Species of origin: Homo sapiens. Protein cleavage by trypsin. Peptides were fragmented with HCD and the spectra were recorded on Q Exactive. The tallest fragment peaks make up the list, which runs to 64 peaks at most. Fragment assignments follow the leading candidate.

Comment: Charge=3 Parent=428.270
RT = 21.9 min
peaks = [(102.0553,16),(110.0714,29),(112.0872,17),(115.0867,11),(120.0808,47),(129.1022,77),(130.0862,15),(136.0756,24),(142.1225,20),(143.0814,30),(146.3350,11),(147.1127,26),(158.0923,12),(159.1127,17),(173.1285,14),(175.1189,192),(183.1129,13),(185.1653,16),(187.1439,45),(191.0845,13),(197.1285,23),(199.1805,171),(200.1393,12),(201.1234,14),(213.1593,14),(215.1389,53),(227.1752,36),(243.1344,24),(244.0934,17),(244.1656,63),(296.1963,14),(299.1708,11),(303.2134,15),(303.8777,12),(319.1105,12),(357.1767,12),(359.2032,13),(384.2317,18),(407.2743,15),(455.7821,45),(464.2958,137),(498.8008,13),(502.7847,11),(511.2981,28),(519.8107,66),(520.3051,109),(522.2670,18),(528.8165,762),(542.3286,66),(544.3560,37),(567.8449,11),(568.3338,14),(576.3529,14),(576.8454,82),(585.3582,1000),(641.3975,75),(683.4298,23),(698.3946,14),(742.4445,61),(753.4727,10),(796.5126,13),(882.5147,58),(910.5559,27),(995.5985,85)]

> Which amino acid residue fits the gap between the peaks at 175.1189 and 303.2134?
Delta = 128.0945; match: lysine (K) (residue mass 128.0950).

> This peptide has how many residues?
The peptide has 10 residues.

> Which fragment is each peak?
175.1189 [y1 +R] | 303.2134 [y2 +K] | 544.3560 [y4 +LQ] | 407.2743 [y6++ +LR] | 464.2958 [y7++ +N] | 528.8165 [y8++ +E] | 585.3582 [y9++ +L] | 227.1752 [b2 +IL] | 158.0923 [y1-NH3] | 683.4298 [y5-NH3] | 796.5126 [y6-NH3] | 910.5559 [y7-NH3] | 455.7821 [y7-NH3++] | 519.8107 [y8-H2O++] | 520.3051 [y8-NH3++] | 576.3529 [y9-H2O++] | 576.8454 [y9-NH3++] | 199.1805 [a2] | 215.1389 [internal-LE-CO] | 243.1344 [internal-LE] | 244.0934 [internal-EN] | 357.1767 [internal-LEN] | 102.0553 [imm E] | 112.0872 [imm R-NH3]

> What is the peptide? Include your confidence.
ILENLRLQKR
ID confidence: very strong, 99%

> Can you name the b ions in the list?
b2.

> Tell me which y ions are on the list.
y1, y2, y4, y6, y7, y8 and y9.